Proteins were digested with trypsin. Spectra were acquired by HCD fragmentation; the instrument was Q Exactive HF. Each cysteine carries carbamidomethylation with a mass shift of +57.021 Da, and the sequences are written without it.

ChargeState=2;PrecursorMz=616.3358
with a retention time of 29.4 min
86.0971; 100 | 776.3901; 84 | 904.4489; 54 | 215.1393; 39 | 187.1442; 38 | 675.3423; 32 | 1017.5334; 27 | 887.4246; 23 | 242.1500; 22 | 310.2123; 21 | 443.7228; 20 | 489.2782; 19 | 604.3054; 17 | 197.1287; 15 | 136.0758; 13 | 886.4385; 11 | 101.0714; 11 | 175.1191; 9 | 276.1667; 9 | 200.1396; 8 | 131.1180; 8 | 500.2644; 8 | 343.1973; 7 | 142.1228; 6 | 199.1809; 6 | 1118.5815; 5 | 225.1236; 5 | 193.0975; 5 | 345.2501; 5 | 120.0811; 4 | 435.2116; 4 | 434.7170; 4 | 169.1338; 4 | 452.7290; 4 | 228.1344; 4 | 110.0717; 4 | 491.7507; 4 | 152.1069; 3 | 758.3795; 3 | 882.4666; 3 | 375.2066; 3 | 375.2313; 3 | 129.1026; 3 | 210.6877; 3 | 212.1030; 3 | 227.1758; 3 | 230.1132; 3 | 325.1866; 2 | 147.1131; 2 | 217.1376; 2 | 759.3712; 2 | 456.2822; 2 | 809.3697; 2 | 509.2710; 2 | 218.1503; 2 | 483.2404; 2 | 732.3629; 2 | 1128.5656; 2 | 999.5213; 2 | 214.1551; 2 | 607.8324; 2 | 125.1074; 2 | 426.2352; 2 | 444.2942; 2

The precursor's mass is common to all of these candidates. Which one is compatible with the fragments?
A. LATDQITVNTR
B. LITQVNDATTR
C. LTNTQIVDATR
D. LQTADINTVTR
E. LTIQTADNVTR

Best fit: E
b and y ions with a match: 4 for A, 8 for B, 6 for C, 6 for D and 14 for E.

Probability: 0.99
Matched peaks:
- imm(L/I), 86.0971
- imm(Q), 101.0714
- y1, 175.1191
- a2, 187.1442
- b2-18, 197.1287
- int(QT-18), 212.1030
- int(IQ-28), 214.1551
- b2, 215.1393
- int(QT), 230.1132
- int(IQ), 242.1500
- y2, 276.1667
- b3-18, 310.2123
- int(TIQ-18), 325.1866
- int(TIQ), 343.1973
- y3, 375.2313
- y8-18^2, 443.7228
- y8^2, 452.7290
- b4, 456.2822
- y4, 489.2782
- y9-18^2, 500.2644
- y9^2, 509.2710
- y5, 604.3054
- y6, 675.3423
- y7-18, 758.3795
- y7-17, 759.3712
- y7, 776.3901
- y8-18, 886.4385
- y8-17, 887.4246
- y8, 904.4489
- y9-18, 999.5213
- y9, 1017.5334
- y10, 1118.5815